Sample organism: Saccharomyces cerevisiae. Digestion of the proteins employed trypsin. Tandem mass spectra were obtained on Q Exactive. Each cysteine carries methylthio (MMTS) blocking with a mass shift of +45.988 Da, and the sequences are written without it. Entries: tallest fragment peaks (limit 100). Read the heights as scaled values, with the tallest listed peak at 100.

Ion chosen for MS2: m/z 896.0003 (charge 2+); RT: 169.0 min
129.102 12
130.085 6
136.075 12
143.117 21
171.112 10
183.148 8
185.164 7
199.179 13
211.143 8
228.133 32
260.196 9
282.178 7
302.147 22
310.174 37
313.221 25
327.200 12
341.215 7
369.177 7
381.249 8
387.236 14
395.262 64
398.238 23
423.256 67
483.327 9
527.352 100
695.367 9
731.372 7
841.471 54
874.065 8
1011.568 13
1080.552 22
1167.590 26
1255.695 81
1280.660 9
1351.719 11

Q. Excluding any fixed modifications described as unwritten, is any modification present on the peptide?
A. No.

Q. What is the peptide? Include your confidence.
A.
1. IGGIVALSGFCSIPGILK | very high

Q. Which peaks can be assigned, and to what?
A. 260.196: y2+, 527.352: y5+, 1080.552: y10+, 1167.590: y11+, 1280.660: y12+, 1351.719: y13+, 171.112: b2+, 228.133: b3+, 341.215: b4+, 129.102: y1-H2O+, 130.085: y1-NH3+, 143.117: a2+, 313.221: a4+, 327.200: int GGIV, 381.249: int IPGI

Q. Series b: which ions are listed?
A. b2, b3 and b4.

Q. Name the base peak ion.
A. The annotation at m/z 527.352 is y5+, which stands for the last 5 residues (PGILK), charge 1+.

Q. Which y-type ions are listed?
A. y2, y5, y10, y11, y12 and y13.

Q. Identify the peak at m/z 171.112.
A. m/z 171.112 = b2+; the first 2 residues (IG), charge 1+.